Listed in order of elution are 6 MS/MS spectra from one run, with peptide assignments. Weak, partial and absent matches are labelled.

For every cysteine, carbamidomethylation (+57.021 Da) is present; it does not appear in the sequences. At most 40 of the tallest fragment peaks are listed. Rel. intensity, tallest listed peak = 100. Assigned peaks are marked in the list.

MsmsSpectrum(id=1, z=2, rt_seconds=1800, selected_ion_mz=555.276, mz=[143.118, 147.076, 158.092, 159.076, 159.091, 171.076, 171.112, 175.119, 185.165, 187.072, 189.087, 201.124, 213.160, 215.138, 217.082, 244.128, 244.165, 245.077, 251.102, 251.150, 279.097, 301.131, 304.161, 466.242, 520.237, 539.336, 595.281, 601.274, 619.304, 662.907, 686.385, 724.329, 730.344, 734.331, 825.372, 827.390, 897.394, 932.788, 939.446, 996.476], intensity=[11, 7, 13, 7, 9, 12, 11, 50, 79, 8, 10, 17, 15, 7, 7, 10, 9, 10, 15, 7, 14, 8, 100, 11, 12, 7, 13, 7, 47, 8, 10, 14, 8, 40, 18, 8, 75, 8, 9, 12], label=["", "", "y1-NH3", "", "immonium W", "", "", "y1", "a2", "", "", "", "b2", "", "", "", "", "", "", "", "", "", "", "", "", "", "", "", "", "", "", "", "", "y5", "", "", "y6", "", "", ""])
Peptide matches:
1) IVYWEM(ox)PR: 0.75
Further peaks fit a co-eluting peptide: GLLTEEQYR [z=2] - b2 171.112; y3 466.242; y4 595.281; y5 724.329; y6 825.372

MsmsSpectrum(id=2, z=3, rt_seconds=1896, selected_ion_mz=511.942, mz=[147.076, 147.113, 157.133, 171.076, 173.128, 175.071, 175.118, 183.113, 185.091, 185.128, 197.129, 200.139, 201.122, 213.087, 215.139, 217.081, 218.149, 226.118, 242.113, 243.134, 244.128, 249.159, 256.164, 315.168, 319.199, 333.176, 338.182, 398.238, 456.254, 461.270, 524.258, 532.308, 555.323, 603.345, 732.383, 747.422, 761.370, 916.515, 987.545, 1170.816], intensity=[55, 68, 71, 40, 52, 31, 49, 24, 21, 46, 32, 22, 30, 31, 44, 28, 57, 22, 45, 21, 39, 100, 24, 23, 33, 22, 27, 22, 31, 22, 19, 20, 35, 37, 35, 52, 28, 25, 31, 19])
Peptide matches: unknown

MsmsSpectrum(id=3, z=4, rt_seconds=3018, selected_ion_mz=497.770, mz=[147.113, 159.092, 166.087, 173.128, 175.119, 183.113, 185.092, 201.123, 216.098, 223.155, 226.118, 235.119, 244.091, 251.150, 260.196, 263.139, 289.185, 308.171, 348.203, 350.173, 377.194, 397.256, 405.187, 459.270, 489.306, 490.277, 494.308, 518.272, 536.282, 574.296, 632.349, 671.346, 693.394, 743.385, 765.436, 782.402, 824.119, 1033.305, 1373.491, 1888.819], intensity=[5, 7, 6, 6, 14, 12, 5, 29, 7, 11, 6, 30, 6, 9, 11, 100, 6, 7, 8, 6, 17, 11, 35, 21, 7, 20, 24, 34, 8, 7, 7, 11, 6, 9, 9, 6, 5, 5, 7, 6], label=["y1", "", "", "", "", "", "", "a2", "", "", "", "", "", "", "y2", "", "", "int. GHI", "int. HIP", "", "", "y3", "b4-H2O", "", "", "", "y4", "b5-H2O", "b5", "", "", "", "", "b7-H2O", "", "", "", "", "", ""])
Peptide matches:
1) EVGHIPQLNEYLTPHLK: 0.90

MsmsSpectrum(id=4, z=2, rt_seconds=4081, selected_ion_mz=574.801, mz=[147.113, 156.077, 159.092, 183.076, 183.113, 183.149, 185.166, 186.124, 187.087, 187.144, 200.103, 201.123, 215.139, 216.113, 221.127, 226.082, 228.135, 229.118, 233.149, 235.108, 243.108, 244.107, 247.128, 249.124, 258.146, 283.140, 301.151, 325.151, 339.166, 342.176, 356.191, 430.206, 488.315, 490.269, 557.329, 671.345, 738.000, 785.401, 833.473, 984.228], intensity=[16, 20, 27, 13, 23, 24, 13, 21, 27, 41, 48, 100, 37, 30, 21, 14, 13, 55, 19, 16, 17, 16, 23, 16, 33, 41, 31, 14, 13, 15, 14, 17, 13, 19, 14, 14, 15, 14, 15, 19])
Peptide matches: no peptide assigned

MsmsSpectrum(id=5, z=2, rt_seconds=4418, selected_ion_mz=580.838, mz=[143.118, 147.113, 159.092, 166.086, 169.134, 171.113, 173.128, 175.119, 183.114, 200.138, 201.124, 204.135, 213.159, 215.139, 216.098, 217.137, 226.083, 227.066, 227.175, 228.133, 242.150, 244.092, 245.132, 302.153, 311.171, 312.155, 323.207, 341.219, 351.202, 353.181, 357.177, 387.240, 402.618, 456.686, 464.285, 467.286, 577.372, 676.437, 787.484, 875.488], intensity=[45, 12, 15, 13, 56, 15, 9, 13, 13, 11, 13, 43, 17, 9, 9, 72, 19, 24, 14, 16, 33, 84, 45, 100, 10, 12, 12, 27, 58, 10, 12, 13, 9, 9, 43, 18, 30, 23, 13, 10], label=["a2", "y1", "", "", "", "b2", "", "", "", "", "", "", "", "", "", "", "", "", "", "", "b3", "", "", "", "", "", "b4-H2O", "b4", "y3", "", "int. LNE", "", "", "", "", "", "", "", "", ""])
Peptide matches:
1) VAAVLLNEGFK: 0.45

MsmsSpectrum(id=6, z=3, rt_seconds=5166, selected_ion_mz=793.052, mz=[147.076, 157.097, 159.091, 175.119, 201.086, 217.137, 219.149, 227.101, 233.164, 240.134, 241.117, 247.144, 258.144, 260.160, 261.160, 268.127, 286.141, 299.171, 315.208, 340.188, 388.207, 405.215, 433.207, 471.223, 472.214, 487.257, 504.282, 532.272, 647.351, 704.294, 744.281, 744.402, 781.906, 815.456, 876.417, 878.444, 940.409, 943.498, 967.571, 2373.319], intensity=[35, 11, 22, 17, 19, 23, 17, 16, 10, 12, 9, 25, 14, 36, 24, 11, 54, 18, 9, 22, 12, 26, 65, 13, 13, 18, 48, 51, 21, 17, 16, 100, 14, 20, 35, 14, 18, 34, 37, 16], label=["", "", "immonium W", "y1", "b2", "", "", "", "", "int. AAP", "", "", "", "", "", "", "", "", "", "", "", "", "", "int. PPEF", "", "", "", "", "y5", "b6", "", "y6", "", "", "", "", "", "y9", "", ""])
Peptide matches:
1) AETWESFIAAAGAEGAAPPEFVR: 0.90

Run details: Organism(s): Madurella mycetomatis. Mycelia grown 7 days in iron-deplete medium, ground in liquid nitrogen, SDS lysis, FASP tryptic digest; 250 ng peptides on Dionex RSLCnano with Q Exactive, 2 h 13 min gradient, Top15 DDA; Proteome Discoverer search. Sample conditions: strain: MM55; material: mycelia; treatment: iron limitation; time: 7 days; medium: iron-deplete yeast nitrogen base with glucose and glutamine, pH 6.5; extract: SDS lysate, FASP tryptic digest. Proteins were digested with trypsin. Instrument used: Q Exactive. Fragmentation used: HCD.